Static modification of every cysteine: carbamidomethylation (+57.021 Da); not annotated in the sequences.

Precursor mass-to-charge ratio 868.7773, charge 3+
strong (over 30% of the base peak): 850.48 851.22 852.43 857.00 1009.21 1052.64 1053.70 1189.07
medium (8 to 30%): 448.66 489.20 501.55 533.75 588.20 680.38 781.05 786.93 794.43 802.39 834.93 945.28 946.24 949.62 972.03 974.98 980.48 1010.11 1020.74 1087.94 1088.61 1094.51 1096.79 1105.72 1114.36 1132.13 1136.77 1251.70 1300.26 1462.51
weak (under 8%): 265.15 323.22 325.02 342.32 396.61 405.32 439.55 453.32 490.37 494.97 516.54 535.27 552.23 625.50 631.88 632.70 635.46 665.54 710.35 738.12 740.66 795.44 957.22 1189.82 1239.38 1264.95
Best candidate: LDNSASGASVVAIDNKIEQAM[+15.9949]DLVK 0.99
Elemental formula: C109H186N30O41S
Calculated mass: 2603.3112 Da
Bonds covered: 10 of 24
Protein match: TSC22 domain family protein 3 (TSC22D3, Q99576)
Taxon: Homo sapiens
Measured neutral mass: 2603.310 Da
Stretches of unproven order: L1-D2, N3-S4, S9-V10, V11-I13, D14-I17, E18-Q19, A20-K25
Explained peaks: 325.02 b3-H2O, 342.32 y3-NH3, 588.20 b6, 710.35 y12++, 802.39 y14++ or y7-H2O, 852.43 y15++, 945.28 y17++, 949.62 y8, 957.22 b19++, 980.48 y18++, 1009.21 y19++, 1052.64 y20++, 1087.94 y21++, 1189.07 y23++

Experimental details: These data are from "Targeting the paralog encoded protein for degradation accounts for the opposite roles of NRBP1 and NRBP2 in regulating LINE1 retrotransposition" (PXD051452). The biological material was derived from Homo sapiens. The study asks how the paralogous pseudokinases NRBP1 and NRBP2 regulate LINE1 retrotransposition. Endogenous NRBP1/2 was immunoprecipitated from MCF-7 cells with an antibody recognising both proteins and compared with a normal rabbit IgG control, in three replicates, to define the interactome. Sample details: strain: MCF-7; material: cells; extract: immunoprecipitate, in-gel trypsin digest. Protein digestion was performed with trypsin. Fragment masses are of low resolution, good to about 0.5 m/z.